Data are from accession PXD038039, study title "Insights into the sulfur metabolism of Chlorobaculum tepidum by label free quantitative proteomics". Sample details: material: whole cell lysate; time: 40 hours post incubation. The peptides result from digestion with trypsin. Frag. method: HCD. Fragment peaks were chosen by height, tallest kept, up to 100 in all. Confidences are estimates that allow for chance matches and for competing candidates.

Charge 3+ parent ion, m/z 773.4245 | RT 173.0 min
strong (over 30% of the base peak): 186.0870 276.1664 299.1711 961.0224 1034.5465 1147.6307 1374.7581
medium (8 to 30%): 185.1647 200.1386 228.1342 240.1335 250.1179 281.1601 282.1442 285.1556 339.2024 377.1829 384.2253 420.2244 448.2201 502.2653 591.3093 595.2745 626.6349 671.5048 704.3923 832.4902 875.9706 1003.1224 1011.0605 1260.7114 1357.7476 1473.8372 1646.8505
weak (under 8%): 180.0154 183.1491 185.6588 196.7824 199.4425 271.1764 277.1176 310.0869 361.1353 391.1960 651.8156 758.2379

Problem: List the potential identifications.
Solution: NALVGINYVNLLSDKLSLDTR, 90%

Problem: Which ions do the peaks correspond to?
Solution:
299.1711: b_3
276.1664: y_2
1374.7581: y_12
1147.6307: y_10
1034.5465: y_9
186.0870: b_2
961.0224: y_17^2+
285.1556: internal GIN
1260.7114: y_11
832.4902: y_7
1473.8372: y_13
377.1829: internal NYV
282.1442: b_3-NH3
591.3093: y_5
200.1386: internal IN-CO
875.9706: y_15^2+
228.1342: internal IN
448.2201: internal GINY
281.1601: b_3-H2O
704.3923: y_6
384.2253: internal VGIN
271.1764: a_3
391.1960: y_3

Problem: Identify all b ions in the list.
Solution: b2 and b3.

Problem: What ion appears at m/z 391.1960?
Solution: m/z 391.1960 is assigned as y_3, that is, the last 3 residues (DTR), charge 1+.

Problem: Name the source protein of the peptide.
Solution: Ferric siderophore receptor, putative, TonB receptor family (CT1953, Q8KB41), residues 431 to 451.